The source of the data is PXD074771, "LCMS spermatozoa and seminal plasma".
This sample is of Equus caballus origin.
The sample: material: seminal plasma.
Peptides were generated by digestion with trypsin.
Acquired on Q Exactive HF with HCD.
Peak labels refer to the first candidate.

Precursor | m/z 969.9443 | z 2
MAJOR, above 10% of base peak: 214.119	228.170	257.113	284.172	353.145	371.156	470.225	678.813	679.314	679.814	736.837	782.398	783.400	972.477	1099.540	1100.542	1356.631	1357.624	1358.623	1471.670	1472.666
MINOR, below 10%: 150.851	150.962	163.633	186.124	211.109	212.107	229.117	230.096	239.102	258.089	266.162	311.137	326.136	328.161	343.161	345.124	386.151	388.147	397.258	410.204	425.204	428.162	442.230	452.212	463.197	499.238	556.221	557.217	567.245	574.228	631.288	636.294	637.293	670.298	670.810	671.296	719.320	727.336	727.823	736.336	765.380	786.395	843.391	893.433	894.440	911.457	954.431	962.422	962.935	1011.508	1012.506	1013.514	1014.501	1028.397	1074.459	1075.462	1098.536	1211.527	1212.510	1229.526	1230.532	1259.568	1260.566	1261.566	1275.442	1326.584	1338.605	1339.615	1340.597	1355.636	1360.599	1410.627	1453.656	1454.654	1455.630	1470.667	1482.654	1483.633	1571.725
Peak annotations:
ion	m/z
y2	284.172
y3	397.258
y6	782.398
y8	1011.508
y9	1098.536
b2	257.113
b3	371.156
b4	470.225
y2-H2O	266.162
y7-NH3	893.433
y11-NH3	1338.605
b2-H2O	239.102
b3-H2O	353.145
b4-H2O	452.212
b5-NH3	567.245
a2	229.117
a3	343.161
a4	442.230
NVN internal	328.161
PC[+57.0215]S internal	345.124
QPC[+57.0215] internal	386.151
PC[+57.0215]QL internal	499.238
PC[+57.0215]STQ internal	574.228
PC[+57.0215]QLH internal	636.294
Proposed peptides:
1. [+27.9949]-EVNVNPC[+57.0215]STQPC[+57.0215]QLHK (prob. 85%)
PTMs: formylation on the N-terminus, carbamidomethylation on C7 and carbamidomethylation on C12
Formula: C79H127N25O28S2
Precursor mass error: +0.9 ppm
Backbone bonds with an ion: 8 of 15
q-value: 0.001
Precursor neutral mass: 1937.874 Da
Stretches of unproven order: E1-V2, N5-C7, T9-Q10, P11-Q13, H15-K16